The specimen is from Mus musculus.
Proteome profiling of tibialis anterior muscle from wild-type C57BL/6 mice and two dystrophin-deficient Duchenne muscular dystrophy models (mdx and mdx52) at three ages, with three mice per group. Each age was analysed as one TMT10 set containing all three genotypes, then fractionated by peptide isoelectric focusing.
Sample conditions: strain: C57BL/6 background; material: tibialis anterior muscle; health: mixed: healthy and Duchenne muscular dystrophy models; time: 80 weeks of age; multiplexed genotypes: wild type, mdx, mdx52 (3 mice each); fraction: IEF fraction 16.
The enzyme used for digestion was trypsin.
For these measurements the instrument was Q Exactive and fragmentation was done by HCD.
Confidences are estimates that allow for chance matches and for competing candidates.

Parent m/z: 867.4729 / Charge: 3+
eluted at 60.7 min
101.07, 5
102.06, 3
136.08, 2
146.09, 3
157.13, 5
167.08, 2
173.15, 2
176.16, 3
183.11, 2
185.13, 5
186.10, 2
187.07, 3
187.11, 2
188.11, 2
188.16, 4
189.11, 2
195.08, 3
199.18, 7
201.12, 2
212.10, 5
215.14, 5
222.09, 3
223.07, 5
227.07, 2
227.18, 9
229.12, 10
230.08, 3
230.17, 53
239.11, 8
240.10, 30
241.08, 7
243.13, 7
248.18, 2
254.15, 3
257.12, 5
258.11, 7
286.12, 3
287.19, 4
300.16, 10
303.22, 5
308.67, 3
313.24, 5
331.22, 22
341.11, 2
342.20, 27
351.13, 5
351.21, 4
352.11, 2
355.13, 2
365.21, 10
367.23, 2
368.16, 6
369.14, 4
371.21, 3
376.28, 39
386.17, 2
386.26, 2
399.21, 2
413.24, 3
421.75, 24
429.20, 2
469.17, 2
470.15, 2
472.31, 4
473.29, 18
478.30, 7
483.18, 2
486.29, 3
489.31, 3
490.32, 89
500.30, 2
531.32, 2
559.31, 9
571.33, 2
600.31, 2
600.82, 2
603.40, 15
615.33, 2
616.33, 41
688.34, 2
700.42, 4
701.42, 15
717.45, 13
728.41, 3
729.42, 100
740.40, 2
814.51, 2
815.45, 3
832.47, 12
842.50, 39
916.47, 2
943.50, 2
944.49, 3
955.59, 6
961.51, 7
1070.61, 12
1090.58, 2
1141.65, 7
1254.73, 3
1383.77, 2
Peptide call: [TMT6plex]-TPMGIILDALEQQEDNINK[TMT6plex] - firm, 99%
Modified residues: a TMT 6/10/11-plex tag on the N-terminus and a TMT 6/10/11-plex tag on K19
Formula: C107[13C]8H192N26[15N]2O37S
Calculated mass: 2599.3933 Da
Precursor error: +1.4 ppm
Matched intensity: 80%
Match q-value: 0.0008
From protein: PRA1 family protein 3 (Arl6ip5, Q8R5J9)
Organism: Mus musculus
Observed mass: 2599.397 Da
Order taken from the database: P2-M3
Assignments:
101.07 immonium Q
102.06 immonium E
157.13 internal-AL-CO
185.13 internal-AL
187.07 internal-DA
199.18 internal-II-CO
201.12 internal-LD-CO
215.14 internal-LE-CO
227.18 internal-II
229.12 internal-LD
230.08 internal-DN
230.17 whole tag
240.10 internal-EQ-H2O
243.13 internal-LE
257.12 internal-QQ
258.11 internal-EQ
286.12 internal-PMG
300.16 internal-LDA
303.22 a1
331.22 b1
342.20 internal-ILD
368.16 internal-EQQ-H2O
376.28 y1
386.17 internal-EQQ
399.21 internal-PMGI
413.24 internal-ILDA
429.20 internal-DALE
472.31 y2-H2O
473.29 y2-NH3
490.32 y2
531.32 a3
559.31 b3
600.31 y8-H2O^2+
600.82 y8-H2O^2+ isotope
603.40 y3
616.33 b4
700.42 y4-NH3
701.42 a5
717.45 y4
729.42 b5
814.51 a6
815.45 y5-NH3
832.47 y5
842.50 b6
943.50 y6-H2O
944.49 y6-NH3
955.59 b7
961.51 y6
1070.61 b8
1141.65 b9
1254.73 b10
1383.77 b11